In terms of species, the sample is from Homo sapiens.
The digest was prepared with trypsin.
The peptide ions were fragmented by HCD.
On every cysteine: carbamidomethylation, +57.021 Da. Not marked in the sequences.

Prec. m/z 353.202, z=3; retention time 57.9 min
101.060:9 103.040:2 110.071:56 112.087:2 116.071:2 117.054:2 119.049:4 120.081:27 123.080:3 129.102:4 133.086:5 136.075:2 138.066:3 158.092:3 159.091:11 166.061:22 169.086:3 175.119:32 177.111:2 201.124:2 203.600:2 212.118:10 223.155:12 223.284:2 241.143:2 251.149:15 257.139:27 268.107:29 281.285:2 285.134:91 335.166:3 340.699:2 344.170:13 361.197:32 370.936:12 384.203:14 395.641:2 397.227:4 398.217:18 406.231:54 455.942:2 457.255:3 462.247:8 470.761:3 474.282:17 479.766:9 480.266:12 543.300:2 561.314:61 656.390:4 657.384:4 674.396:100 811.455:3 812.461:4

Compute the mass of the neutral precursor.
A neutral mass of 1056.584 Da follows from (m/z − 1.00728) × 3.

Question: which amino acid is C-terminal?
It is arginine (R).

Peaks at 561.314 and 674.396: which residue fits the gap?
The difference is 113.082, which corresponds to leucine or isoleucine (L/I), residue mass 113.084.

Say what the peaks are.
175.119 [y1+], 361.197 [y2+], 474.282 [y3+], 561.314 [y4+], 674.396 [y5+], 811.455 [y6+], 406.231 [y6++], 479.766 [y7++], 384.203 [b3+], 158.092 [y1-NH3+], 344.170 [y2-NH3+], 457.255 [y3-NH3+], 543.300 [y4-H2O+], 656.390 [y5-H2O+], 397.227 [y6-H2O++], 470.761 [y7-H2O++], 201.124 [int. LS], 223.155 [int. HL-CO], 251.149 [int. HL], 257.139 [int. FH-CO], 285.134 [int. FH], 398.217 [int. FHL], 110.071 [imm H], 112.087 [imm R-NH3], 120.081 [imm F], 159.091 [imm W]

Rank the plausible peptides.
VFHLSLWR (very strong, 99%)

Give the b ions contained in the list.
b3.

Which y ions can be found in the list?
y1, y2, y3, y4, y5, y6 and y7.

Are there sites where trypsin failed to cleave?
None were missed.

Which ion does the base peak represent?
Peak m/z 674.396 -> y5+: the last 5 residues (LSLWR), charge 1+.